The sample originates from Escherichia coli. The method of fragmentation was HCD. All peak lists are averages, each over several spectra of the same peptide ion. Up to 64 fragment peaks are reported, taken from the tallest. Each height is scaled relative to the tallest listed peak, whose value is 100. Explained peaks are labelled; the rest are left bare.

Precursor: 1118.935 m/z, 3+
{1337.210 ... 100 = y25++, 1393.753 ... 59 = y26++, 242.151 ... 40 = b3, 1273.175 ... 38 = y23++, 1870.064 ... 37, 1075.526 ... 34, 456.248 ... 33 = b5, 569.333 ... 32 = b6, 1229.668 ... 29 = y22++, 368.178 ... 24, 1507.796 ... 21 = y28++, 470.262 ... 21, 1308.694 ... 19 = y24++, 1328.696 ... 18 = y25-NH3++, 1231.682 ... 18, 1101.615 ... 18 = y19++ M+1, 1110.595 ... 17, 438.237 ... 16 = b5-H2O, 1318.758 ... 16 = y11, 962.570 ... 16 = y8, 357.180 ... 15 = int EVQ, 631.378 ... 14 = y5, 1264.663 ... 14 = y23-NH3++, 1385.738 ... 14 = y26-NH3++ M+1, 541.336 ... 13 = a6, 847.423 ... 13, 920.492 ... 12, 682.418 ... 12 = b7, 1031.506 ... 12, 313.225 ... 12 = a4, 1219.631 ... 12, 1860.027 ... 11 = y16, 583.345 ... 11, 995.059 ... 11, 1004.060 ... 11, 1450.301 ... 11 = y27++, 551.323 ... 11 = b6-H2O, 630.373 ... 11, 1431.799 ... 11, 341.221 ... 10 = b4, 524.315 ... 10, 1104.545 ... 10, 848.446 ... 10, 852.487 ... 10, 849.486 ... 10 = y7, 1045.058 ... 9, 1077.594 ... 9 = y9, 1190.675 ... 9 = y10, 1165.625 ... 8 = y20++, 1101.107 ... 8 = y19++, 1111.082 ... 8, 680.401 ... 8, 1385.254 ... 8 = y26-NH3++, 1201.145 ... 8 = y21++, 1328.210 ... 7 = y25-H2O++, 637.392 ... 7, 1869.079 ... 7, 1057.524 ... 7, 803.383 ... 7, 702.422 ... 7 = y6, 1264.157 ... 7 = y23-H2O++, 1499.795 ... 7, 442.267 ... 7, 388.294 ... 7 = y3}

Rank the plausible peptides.
1) AGLVDILGASGAENVQGEVQQKLDLFANEKLK (confidence 99%)

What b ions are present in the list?
b3, b4, b5, b6 and b7.

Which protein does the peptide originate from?
Fructose-1,6-bisphosphatase class 1 (fbp, P0A993), residues 43 to 74.

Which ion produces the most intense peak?
The ion y25++ gives the peak at m/z 1337.210; it corresponds to the last 25 residues (GASGAENVQGEVQQKLDLFANEKLK), charge 2+.

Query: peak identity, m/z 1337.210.
The m/z 1337.210 peak is y25++, meaning the last 25 residues (GASGAENVQGEVQQKLDLFANEKLK), charge 2+.